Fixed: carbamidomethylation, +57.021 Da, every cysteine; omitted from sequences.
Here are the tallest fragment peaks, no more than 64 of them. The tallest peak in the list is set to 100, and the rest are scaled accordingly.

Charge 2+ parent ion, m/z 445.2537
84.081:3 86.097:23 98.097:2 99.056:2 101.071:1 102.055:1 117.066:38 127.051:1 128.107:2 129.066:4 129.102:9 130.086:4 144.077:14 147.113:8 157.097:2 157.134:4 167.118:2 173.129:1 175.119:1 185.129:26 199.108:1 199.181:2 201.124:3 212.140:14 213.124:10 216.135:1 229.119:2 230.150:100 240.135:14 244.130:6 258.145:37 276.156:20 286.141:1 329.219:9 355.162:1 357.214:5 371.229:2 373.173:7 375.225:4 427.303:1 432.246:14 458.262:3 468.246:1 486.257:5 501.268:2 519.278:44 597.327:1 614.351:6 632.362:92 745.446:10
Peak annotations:
| m/z | ion |
|---|---|
| 84.081 | imm K-NH3 |
| 86.097 | imm L/I |
| 117.066 | a2 |
| 127.051 | b2-H2O |
| 129.102 | y1-H2O |
| 130.086 | y1-NH3 |
| 147.113 | y1 |
| 201.124 | y2-NH3 |
| 230.150 | a3 |
| 240.135 | b3-H2O |
| 258.145 | b3 |
| 286.141 | int(VN[Deamidated]A) |
| 371.229 | b4 |
| 373.173 | int(SVN[Deamidated]A) |
| 432.246 | y4 |
| 458.262 | b5 |
| 501.268 | y5-H2O |
| 519.278 | y5 |
| 614.351 | y6-H2O |
| 632.362 | y6 |
| 745.446 | y7 |
Peptide: SGILSVN[Deamidated]AK
Probability correct: 0.99
Not ruled out: none
Modifications: deamidation on N7
Monoisotopic mass: 888.4916 Da
Precursor error: +1.3 ppm
Share of listed intensity explained: 74%
Cleavages seen: 5 of 8
Neutral mass: 888.493 Da
Order taken from the database: S1-G2, V6-A8

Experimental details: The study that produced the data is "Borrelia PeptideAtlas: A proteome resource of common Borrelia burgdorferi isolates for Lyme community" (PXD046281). This one is from Borreliella burgdorferi. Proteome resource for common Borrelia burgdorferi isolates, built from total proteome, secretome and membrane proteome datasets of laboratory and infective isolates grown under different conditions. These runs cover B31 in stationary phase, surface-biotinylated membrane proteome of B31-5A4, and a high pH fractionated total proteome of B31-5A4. Sample details: run type: fraction series; strain: B31-5A4; extract: total proteome, high pH reversed-phase fractionation; fraction: fraction 10.